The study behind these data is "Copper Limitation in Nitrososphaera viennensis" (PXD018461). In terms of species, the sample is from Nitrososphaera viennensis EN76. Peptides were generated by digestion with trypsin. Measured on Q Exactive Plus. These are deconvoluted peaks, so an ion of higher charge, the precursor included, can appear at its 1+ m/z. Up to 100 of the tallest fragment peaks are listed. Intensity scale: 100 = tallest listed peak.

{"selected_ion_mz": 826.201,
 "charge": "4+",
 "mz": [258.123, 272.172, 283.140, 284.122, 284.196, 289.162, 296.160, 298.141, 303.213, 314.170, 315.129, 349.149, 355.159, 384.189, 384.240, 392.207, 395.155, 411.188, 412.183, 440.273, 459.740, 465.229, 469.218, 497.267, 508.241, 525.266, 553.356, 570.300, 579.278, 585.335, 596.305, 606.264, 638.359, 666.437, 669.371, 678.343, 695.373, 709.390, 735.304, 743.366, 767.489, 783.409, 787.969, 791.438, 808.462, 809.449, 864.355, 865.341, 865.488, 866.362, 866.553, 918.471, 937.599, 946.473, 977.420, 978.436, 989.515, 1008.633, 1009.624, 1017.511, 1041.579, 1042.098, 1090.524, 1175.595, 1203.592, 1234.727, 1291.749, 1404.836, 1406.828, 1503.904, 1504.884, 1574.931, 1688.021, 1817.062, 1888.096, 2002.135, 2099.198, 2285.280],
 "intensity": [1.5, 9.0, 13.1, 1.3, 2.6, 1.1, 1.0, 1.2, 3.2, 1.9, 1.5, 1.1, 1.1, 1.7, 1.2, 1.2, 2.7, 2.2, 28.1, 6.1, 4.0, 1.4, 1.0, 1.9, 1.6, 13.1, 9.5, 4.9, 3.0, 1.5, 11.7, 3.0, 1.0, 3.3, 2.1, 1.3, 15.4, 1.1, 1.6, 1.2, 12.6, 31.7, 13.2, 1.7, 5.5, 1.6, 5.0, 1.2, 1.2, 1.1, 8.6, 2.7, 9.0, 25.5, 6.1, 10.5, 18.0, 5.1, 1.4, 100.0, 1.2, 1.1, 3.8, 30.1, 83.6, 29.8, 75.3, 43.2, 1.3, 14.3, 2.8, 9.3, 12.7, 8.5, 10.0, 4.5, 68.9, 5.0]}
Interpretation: NLRADVNYAWPNAEIAVLGPEAAVTIIHRK
Reliability: confident
Modifications: none
Molecular formula: C149H237N43O42
Theoretical neutral mass: 3300.7731 Da
Explained intensity: 88%
Cleavages seen: 24 of 29
Species: Nitrososphaera viennensis
Neutral mass: 3300.775 Da
Stretches of unproven order: N1-R3, A4-D5, P20-E21, R29-K30
Peak identities: y(2) (303.213), y(3) (440.273), y(4) (553.356), y(5) (666.437), y(6) (767.489), y(7) (866.553), y(8) (937.599), y(9) (1008.633), y(11) (1234.727), y(12) (1291.749), y(13) (1404.836), y(14) (1503.904), y(15) (1574.931), y(15)++ (787.969), y(16) (1688.021), y(17) (1817.062), y(18) (1888.096), y(19) (2002.135), y(20) (2099.198), y(21) (2285.280), b(3) (384.240), b(5) (570.300), b(6) (669.371), b(7) (783.409), b(7)++ (392.207), b(8) (946.473), b(9) (1017.511), b(10) (1203.592), b(13)++ (743.366), y(20)-NH3++ (1041.579), b(8)-NH3++ (465.229), a(9) (989.515), a(10) (1175.595), int. AW (258.123), int. PNA (283.140), int. GPE (284.122), int. IAV (284.196), int. AEI-H2O (296.160), int. PEA (298.141), int. AEI (314.170), int. NAE (315.129), int. NYA (349.149), int. GPEA (355.159), int. PNAE (412.183), int. AWPN (469.218), int. PNAEI (525.266), int. PNAEIA (596.305)